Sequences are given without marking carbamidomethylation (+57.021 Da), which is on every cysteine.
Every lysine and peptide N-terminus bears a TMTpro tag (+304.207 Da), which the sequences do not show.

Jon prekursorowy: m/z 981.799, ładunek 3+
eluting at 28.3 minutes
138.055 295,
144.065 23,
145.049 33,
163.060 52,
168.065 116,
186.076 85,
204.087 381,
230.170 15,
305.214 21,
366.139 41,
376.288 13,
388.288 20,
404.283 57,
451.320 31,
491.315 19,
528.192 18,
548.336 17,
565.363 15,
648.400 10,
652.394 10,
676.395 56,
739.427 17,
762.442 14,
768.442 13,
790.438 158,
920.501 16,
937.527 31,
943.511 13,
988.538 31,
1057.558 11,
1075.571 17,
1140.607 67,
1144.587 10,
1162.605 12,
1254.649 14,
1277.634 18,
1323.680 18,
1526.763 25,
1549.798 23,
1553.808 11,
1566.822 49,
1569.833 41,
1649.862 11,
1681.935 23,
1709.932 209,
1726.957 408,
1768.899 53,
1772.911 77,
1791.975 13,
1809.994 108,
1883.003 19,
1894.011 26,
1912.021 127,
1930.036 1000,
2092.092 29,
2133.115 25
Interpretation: VSGQNPTSSN(+1216.42)K
How sure: 90%
PTMs: an N-glycan of composition HexNAc2Hex5 on N10
Bonds covered: 9 of 10
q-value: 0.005
Protein's organism: Rattus norvegicus
Neutral mass: 2942.375 Da
Residues the ladder does not order: P6-T7
Annotation:
| m/z | ion |
|---|---|
| 1930.04 | Y1 |
| 1726.96 | Y0 |
| 204.09 | oxonium HexNAc |
| 138.06 | oxonium HexNAc fragment |
| 790.44 | b5 |
| 168.07 | oxonium HexNAc-2H2O |
| 186.08 | oxonium HexNAc-H2O |
| 404.28 | b1 |
| 676.40 | b4 |
| 366.14 | oxonium HexHexNAc |
| 451.32 | y1 |
| 937.53 | y6 |
| 988.54 | b7 |
| 2133.12 | Y2 |
| 144.07 | oxonium HexNAc fragment |
| 305.21 | tag ion |
| 491.32 | b2 |
| 528.19 | oxonium Hex2HexNAc |
| 1323.68 | y10 |
| 1075.57 | b8 |
| 739.43 | y4 |
| 548.34 | b3 |
| 920.50 | y6-NH3 |
| 565.36 | y2 |
| 762.44 | a5 |
| 376.29 | a1 |
| 1162.61 | b9 |
| 1057.56 | b8-H2O |
| 652.39 | y3 |
| 1144.59 | b9-H2O |
| 648.40 | a4 |

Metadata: Organism of origin: Rattus norvegicus. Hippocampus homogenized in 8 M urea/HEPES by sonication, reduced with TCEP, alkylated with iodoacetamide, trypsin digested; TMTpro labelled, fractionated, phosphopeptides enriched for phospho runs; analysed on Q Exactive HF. Recorded for this sample: material: hippocampus; time: aged (70 weeks old at start); tmt mix: ethanol gavage and water gavage rats; fraction: 1. The proteins underwent trypsin digestion. The instrument used was Q Exactive HF.